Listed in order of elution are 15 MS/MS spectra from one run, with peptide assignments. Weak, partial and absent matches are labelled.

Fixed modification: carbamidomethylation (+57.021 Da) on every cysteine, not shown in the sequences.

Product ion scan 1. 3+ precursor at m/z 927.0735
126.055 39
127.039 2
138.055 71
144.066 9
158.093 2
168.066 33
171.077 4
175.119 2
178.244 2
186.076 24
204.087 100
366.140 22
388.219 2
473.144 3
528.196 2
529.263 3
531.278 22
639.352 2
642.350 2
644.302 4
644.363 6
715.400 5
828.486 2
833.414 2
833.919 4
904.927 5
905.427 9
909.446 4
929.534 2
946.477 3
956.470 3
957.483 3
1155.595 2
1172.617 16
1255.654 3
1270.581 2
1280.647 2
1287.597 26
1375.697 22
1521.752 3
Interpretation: N[+1606.5867]ETLALPAESK [90%]
Mods: an N-glycan of composition HexNAc4Hex4Fuc1 on N1
Mass error: +1.3 ppm
Intensity explained: 72%
Bonds covered: 5 of 10
Protein match: Target of Nesh-SH3 (ABI3BP, Q7Z7G0)
Protein positions: 306-316
Organism: Homo sapiens
Ions assigned: y5 = 531.278, y6 +L = 644.363, y7 +A = 715.400, y8 +L = 828.486, y9 +T = 929.534, b5 = 529.263, b6 +L = 642.350, HexNAc fragment = 138.055, HexNAc fragment = 144.066, HexNAc-2H2O = 168.066, HexNAc-H2O = 186.076, HexNAc = 204.087, HexHexNAc = 366.140, Hex2HexNAc = 528.196, Y0 = 1172.617, Y1 = 1375.697, Y1+Fuc = 1521.752

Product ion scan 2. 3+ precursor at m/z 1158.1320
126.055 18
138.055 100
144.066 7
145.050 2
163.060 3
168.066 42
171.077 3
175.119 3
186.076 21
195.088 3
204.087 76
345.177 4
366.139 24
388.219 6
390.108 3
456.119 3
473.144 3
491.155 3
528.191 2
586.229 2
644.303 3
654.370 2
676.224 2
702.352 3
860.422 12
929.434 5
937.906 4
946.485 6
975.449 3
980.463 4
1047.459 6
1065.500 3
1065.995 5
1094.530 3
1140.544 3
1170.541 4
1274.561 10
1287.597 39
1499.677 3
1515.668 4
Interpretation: no reliable match

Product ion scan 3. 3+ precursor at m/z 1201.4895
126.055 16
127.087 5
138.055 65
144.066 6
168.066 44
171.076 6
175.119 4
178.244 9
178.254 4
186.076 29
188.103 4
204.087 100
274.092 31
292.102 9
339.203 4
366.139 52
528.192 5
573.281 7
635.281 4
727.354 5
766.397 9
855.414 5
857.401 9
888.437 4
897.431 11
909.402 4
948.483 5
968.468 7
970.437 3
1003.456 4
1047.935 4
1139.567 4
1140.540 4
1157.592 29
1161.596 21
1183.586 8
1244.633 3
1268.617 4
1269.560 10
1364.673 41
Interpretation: not identified

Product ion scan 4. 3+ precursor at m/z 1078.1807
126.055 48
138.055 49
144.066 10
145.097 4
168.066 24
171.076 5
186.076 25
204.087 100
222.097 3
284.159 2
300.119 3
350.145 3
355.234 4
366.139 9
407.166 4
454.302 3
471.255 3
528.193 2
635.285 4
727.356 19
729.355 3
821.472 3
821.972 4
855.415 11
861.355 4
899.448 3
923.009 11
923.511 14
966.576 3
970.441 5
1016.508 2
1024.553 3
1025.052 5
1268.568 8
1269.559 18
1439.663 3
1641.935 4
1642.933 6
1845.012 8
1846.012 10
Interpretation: LLQVVYLHSNNITK carrying about 1591 Da of N-glycan of unsettled composition [90%]
Ions assigned: b3 +LLQ = 355.234, b4 +V = 454.302, b8 = 966.576, HexNAc fragment = 138.055, HexNAc fragment = 144.066, HexNAc-2H2O = 168.066, HexNAc-H2O = 186.076, HexNAc = 204.087, HexHexNAc = 366.139, Hex2HexNAc = 528.193, Y0^2 = 821.472, Y1^2 = 923.009, Y2^2 = 1024.553, Y0 = 1641.935, Y1 = 1845.012, Y0^2 iso1 = 821.972, Y1^2 iso1 = 923.511, Y2^2 iso1 = 1025.052, Y0 iso1 = 1642.933, Y1 iso1 = 1846.012

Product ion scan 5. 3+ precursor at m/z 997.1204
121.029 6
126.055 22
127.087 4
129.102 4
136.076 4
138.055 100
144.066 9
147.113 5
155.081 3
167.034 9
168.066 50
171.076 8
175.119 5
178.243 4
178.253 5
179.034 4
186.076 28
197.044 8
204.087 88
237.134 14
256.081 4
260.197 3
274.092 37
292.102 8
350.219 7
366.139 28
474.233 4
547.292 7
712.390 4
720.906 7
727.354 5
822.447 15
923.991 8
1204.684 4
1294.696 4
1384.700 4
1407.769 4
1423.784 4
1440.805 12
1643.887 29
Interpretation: VHIN[+1548.5448]TTSDSILLK [90%]
Mods: an N-glycan of composition HexNAc3Hex4NeuAc1 on N4
Mass error: -1.3 ppm
Intensity explained: 80%
Bonds covered: 4 of 12
Protein match: Target of Nesh-SH3 (ABI3BP, Q7Z7G0)
Protein positions: 34-46
Organism: Homo sapiens
Ions assigned: y1 +K = 147.113, y2 +L = 260.197, y11 = 1204.684, b2 +VH = 237.134, b3 +I = 350.219, b12 = 1294.696, y1-H2O = 129.102, HexNAc fragment = 138.055, HexNAc fragment = 144.066, HexNAc-2H2O = 168.066, HexNAc-H2O = 186.076, HexNAc = 204.087, NeuAc-H2O = 274.092, NeuAc = 292.102, HexHexNAc = 366.139, Y0^2 = 720.906, Y1^2 = 822.447, Y2^2 = 923.991, Y0 = 1440.805, Y1 = 1643.887

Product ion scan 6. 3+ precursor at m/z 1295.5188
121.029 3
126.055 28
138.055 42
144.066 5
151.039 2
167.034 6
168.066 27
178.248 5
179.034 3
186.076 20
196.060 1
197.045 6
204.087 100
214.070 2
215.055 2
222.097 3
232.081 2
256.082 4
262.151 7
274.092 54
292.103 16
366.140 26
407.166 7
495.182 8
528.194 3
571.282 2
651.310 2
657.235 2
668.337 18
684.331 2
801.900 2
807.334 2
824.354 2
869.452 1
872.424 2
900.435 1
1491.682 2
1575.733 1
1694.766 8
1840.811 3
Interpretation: FEN[+2391.8569]QTGFPPPDSR at M+1 [90%]
Mods: an N-glycan of composition HexNAc5Hex4Fuc1NeuAc2 on N3
Intensity explained: 79%
Bonds covered: 4 of 12
Protein match: Versican core protein (VCAN, P13611)
Protein positions: 328-340
Organism: Homo sapiens
Ions assigned: y2 +SR = 262.151, y5 +PPD = 571.282, y6 +P = 668.337, y8 +GF = 872.424, b7 = 824.354, y6-NH3 = 651.310, b7-NH3 = 807.334, HexNAc fragment = 138.055, HexNAc fragment = 144.066, HexNAc-2H2O = 168.066, HexNAc-H2O = 186.076, HexNAc = 204.087, NeuAc-H2O = 274.092, NeuAc = 292.103, HexHexNAc = 366.140, Hex2HexNAc = 528.194, HexHexNAcNeuAc = 657.235, Y0 = 1491.682, Y1 = 1694.766, Y1+Fuc = 1840.811

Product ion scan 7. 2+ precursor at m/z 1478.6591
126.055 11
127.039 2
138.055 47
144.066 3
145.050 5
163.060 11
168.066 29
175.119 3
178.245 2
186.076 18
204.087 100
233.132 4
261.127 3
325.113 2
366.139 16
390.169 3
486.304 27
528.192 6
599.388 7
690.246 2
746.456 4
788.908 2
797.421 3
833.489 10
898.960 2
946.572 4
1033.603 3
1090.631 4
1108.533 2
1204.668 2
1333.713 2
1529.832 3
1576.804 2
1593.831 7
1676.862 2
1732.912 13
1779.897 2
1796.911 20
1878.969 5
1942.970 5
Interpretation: M[+15.9949]IEN[+1362.4808]GSLSFLPTLR [90%]
Mods: oxidation on M1 and an N-glycan of composition HexNAc2Hex5Fuc1 on N4
Mass error: -0.1 ppm
Intensity explained: 84%
Bonds covered: 10 of 13
Protein match: Biglycan (BGN, P21810)
Protein positions: 267-280
Organism: Homo sapiens
Ions assigned: y1 +R = 175.119, y4 +PTL = 486.304, y5 +L = 599.388, y6 +F = 746.456, y7 +S = 833.489, y8 +L = 946.572, y9 +S = 1033.603, y10 +G = 1090.631, y11 +N = 1204.668, y12 +E = 1333.713, b2 +M[+15.9949]I = 261.127, b3 +E = 390.169, b10 = 1108.533, a2 = 233.132, HexNAc fragment = 138.055, HexNAc fragment = 144.066, HexNAc-2H2O = 168.066, HexNAc-H2O = 186.076, HexNAc = 204.087, HexHexNAc = 366.139, Hex2HexNAc = 528.192, Y0^2 = 797.421, Y1^2 = 898.960, Y0 = 1593.831, Y1 = 1796.911, Y1+Fuc = 1942.970

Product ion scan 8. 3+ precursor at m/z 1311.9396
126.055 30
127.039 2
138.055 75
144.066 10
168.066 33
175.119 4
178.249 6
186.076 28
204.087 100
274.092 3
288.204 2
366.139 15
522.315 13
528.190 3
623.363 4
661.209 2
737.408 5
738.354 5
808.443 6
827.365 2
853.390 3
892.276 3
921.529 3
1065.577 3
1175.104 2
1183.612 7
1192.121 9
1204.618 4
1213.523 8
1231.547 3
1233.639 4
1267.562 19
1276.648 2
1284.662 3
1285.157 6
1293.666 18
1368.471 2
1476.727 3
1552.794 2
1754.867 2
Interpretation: LGLSFNSISAVDN[+1548.5448]GSLANTPHLR at M+2 [90%]
Mods: an N-glycan of composition HexNAc3Hex4NeuAc1 on N13
Intensity explained: 75%
Bonds covered: 9 of 22
Protein match: Decorin (DCN, P07585)
Protein positions: 250-272
Organism: Homo sapiens
Ions assigned: y1 +R = 175.119, y2 +L = 288.204, y4 +PH = 522.315, y5 +T = 623.363, y6 +N = 737.408, y7 +A = 808.443, y8 +L = 921.529, y10 +GS = 1065.577, b12 = 1204.618, y12-H2O = 1276.648, HexNAc fragment = 138.055, HexNAc fragment = 144.066, HexNAc-2H2O = 168.066, HexNAc-H2O = 186.076, HexNAc = 204.087, NeuAc-H2O = 274.092, HexHexNAc = 366.139, Hex2HexNAc = 528.190, Y0^2 = 1192.121, Y1^2 = 1293.666

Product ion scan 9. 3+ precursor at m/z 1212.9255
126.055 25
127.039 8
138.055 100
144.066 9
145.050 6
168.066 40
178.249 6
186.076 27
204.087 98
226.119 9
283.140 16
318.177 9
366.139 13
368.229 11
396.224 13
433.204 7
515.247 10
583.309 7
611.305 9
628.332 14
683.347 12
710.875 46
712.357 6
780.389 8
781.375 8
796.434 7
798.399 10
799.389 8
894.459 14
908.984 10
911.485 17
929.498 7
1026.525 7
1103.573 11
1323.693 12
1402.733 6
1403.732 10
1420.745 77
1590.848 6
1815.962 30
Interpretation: none found

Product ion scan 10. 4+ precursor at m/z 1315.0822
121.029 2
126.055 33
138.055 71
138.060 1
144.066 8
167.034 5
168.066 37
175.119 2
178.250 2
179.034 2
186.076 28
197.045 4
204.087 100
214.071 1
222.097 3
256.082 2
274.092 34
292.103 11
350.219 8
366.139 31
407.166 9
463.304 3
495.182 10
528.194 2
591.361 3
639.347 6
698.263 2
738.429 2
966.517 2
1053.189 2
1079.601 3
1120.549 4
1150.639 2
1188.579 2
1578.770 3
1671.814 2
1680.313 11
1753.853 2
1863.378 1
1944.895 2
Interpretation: VIHLQFNNIASITDDTFCKANDTSYIR carrying about 2101 Da of N-glycan of unsettled composition [90%]
Ions assigned: y1 +R = 175.119, y5 = 639.347, b3 +VIH = 350.219, b4 +L = 463.304, b5 +Q = 591.361, b6 +F = 738.429, b8 +NN = 966.517, b9 +I = 1079.601, b10 +A = 1150.639, HexNAc fragment = 138.055, HexNAc fragment = 144.066, HexNAc-2H2O = 168.066, HexNAc-H2O = 186.076, HexNAc = 204.087, NeuAc-H2O = 274.092, NeuAc = 292.103, HexHexNAc = 366.139, Hex2HexNAc = 528.194, Y1^3 = 1120.549, Y0^2 = 1578.770, Y1^2 = 1680.313

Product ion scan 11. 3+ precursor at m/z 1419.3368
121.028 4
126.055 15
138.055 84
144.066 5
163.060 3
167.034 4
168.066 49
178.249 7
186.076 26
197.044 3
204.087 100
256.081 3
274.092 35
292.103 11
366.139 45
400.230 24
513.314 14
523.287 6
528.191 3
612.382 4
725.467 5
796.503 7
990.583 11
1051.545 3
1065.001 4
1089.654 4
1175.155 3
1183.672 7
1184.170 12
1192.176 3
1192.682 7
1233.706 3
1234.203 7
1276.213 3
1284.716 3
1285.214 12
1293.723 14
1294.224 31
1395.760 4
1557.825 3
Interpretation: QLINALQIN[+1872.6505]NTAVGHALVLPAGR [90%]
Mods: an N-glycan of composition HexNAc3Hex6NeuAc1 on N9
Mass error: -2.7 ppm
Intensity explained: 83%
Bonds covered: 7 of 22
Protein match: Collagen alpha-3(VI) chain (COL6A3, P12111)
Protein positions: 2550-2572
Organism: Homo sapiens
Ions assigned: y4 = 400.230, y5 +L = 513.314, y6 +V = 612.382, y7 +L = 725.467, y8 +A = 796.503, y10 +GH = 990.583, y11 +V = 1089.654, b5-NH3 = 523.287, HexNAc fragment = 138.055, HexNAc fragment = 144.066, HexNAc-2H2O = 168.066, HexNAc-H2O = 186.076, HexNAc = 204.087, NeuAc-H2O = 274.092, NeuAc = 292.103, HexHexNAc = 366.139, Hex2HexNAc = 528.191, Y0^2 = 1192.176, Y1^2 = 1293.723, Y0^2 iso1 = 1192.682, Y1^2 iso1 = 1294.224

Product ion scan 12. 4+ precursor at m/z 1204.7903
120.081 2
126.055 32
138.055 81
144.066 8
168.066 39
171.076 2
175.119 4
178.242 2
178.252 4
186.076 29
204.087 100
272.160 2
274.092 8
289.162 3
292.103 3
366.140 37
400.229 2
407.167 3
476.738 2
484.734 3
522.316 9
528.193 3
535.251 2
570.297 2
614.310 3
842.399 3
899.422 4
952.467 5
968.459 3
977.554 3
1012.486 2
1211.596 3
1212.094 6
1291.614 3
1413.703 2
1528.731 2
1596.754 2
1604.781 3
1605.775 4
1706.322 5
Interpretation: INGTQICPNDLVAFHDFSSDLENVPHLR with an N-glycan of about 1607 Da, composition not settled, taking the precursor as the M+1 isotope peak [90%]
Ions assigned: y1 +R = 175.119, y4 +PHL = 522.316, y8 = 977.554, y12 = 1413.703, y13 +D = 1528.731, y21^2 = 1211.596, y22^2 +C = 1291.614, HexNAc fragment = 138.055, HexNAc fragment = 144.066, HexNAc-2H2O = 168.066, HexNAc-H2O = 186.076, HexNAc = 204.087, HexHexNAc = 366.140, Hex2HexNAc = 528.193, Y0^2 = 1604.781, Y1^2 = 1706.322, F immonium = 120.081, y21^2 iso1 = 1212.094

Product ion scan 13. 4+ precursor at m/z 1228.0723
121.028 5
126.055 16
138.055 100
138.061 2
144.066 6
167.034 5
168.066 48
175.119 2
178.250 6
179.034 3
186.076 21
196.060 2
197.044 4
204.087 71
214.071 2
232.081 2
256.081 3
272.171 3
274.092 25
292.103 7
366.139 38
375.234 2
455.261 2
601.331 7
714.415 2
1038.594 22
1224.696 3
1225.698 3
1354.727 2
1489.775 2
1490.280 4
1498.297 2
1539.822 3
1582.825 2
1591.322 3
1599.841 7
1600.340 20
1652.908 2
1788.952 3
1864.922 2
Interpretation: LNN[+1913.6770]LTFLYLDHNALESVPLNLPESLR [90%]
Mods: an N-glycan of composition HexNAc4Hex5NeuAc1 on N3
Mass error: +0.3 ppm
Intensity explained: 84%
Bonds covered: 8 of 25
Protein match: Mimecan (OGN, P20774)
Protein positions: 212-237
Organism: Homo sapiens
Ions assigned: y1 +R = 175.119, y3 +SL = 375.234, y5 +PE = 601.331, y6 +L = 714.415, y9 +PLN = 1038.594, y11 +SV = 1224.696, y16 = 1788.952, b4 = 455.261, HexNAc fragment = 138.055, HexNAc fragment = 144.066, HexNAc-2H2O = 168.066, HexNAc-H2O = 186.076, HexNAc = 204.087, NeuAc-H2O = 274.092, NeuAc = 292.103, HexHexNAc = 366.139, Y0^2 = 1498.297, Y1^2 = 1599.841, y11 iso1 = 1225.698, Y1^2 iso1 = 1600.340

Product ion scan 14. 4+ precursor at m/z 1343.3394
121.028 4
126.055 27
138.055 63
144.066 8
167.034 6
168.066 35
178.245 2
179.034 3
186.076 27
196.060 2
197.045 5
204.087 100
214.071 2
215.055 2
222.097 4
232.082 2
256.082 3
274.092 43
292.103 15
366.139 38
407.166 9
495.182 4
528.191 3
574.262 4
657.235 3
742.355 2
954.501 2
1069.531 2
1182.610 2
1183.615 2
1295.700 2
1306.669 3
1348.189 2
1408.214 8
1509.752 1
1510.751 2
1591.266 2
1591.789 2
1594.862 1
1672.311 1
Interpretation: AFENVTDLQWLILDHNLLENSK carrying about 2758 Da of N-glycan of unsettled composition [90%]
Ions assigned: y8 = 954.501, y9 +D = 1069.531, y10 +L = 1182.610, y11 +I = 1295.700, y13 +WL = 1594.862, HexNAc fragment = 138.055, HexNAc fragment = 144.066, HexNAc-2H2O = 168.066, HexNAc-H2O = 186.076, HexNAc = 204.087, NeuAc-H2O = 274.092, NeuAc = 292.103, HexHexNAc = 366.139, Hex2HexNAc = 528.191, HexHexNAcNeuAc = 657.235, Y0^2 = 1306.669, Y1^2 = 1408.214, Y2^2 = 1509.752, y10 iso1 = 1183.615

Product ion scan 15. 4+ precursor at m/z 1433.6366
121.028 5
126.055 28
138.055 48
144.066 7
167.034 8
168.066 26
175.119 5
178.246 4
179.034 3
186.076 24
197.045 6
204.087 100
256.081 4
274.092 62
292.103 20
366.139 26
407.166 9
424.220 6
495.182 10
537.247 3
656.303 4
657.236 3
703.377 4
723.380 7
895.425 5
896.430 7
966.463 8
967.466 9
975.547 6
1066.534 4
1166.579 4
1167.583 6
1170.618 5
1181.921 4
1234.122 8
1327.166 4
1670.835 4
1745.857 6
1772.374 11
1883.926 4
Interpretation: none found

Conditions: Origin (species): Homo sapiens. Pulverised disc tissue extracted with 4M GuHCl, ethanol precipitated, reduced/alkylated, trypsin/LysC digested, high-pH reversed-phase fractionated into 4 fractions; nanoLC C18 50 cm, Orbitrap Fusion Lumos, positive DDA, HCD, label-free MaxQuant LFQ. The proteins underwent trypsin digestion. Spectra were acquired by HCD fragmentation; the instrument was Orbitrap Fusion Lumos.